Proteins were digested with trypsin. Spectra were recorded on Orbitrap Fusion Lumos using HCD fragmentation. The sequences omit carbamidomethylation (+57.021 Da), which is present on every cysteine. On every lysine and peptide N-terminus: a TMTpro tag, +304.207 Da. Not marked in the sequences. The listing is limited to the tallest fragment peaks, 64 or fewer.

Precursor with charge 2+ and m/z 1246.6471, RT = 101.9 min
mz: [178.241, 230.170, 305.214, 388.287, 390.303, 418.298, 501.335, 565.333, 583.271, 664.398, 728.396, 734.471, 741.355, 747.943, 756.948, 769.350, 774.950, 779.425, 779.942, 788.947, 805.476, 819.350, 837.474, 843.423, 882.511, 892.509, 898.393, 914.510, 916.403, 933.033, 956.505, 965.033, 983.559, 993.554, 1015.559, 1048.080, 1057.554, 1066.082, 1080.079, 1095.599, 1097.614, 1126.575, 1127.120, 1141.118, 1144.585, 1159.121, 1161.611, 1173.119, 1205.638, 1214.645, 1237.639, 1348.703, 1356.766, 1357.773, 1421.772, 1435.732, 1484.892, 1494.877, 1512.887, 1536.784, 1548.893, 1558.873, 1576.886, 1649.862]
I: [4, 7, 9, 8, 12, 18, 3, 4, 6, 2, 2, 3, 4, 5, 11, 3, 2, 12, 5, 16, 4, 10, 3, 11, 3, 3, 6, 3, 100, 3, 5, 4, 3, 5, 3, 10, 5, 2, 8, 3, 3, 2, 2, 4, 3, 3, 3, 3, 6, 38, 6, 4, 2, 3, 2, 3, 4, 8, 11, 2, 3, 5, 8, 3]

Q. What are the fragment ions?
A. y7 = 819.350; y8 +P = 916.403; y9 +K = 1348.703; y10 +S = 1435.732; y11 +T = 1536.784; y12 +L = 1649.862; b1 +I = 418.298; b2 +M[Oxidation] = 565.333; b3 +Y = 728.396; b4 +D = 843.423; b5 +L = 956.505; b6 +T = 1057.554; b7 +S = 1144.585; b8 +K = 1576.886; b8^2 = 788.947; b9^2 +P = 837.474; b11^2 +PG = 914.510; b12^2 +T = 965.033; b13^2 +T = 1015.559; b14^2 +E = 1080.079; b15^2 +W = 1173.119; y8-18 = 898.393; b2-64 = 501.335; b3-64 = 664.398; b4-64 = 779.425; b5-64 = 892.509; b6-64 = 993.554; b7-18 = 1126.575; b8-64 = 1512.887; b8-18 = 1558.873; b8-18^2 = 779.942; a1 = 390.303; a8 = 1548.893; precursor-64^2 = 1214.645; precursor-18^2 = 1237.639; int. PPGTTE = 583.271; int. LTSK = 734.471; whole tag = 305.214

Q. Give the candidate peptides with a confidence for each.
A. IM[Oxidation]YDLTSKPPGTTEWE - confident, 99%

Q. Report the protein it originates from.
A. GMP synthase [glutamine-hydrolyzing] (GMPS, P49915), residues 678 to 693.

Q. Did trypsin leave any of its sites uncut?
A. Count: 0.

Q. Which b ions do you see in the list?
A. b1, b2, b3, b4, b5, b6, b7, b8, b9, b11, b12, b13, b14 and b15.